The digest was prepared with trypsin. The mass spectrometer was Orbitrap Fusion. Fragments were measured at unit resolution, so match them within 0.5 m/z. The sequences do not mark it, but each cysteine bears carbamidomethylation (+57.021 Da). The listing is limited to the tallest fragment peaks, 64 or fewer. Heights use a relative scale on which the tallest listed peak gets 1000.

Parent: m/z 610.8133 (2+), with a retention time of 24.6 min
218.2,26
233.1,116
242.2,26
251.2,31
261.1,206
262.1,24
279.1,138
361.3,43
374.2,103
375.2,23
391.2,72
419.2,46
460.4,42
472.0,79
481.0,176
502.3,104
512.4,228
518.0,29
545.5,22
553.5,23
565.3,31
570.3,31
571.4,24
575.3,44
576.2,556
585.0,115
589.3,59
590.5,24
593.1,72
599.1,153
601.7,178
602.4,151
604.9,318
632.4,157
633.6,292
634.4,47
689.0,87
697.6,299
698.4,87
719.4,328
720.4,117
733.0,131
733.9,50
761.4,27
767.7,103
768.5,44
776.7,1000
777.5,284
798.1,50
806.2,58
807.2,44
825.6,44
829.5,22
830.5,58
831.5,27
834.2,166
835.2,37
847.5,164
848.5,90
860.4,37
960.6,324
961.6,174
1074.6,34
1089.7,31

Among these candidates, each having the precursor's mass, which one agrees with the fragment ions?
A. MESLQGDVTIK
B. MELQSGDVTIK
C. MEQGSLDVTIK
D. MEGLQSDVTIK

B, MELQSGDVTIK. b and y ions with a match: 14 for A, 17 for B, 12 for C and 12 for D.

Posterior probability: 99%
Peaks accounted for: a2+ (233.1), y2-H2O+ (242.2), b2+ (261.1), y3+ (361.3), b3+ (374.2), b3+ isotope (375.2), y4+ (460.4), y9++ (481.0), b4+ (502.3), y10++ (545.5), y5+ (575.3), b5+ (589.3), b5+ isotope (590.5), precursor-H2O++ (601.7), y6+ (632.4), y7+ (719.4), y7+ isotope (720.4), b7+ (761.4), y8-H2O+ (829.5), y8-NH3+ (830.5), y8-NH3+ isotope (831.5), y8+ (847.5), y8+ isotope (848.5), b8+ (860.4), y9+ (960.6), b10+ (1074.6), y10+ (1089.7)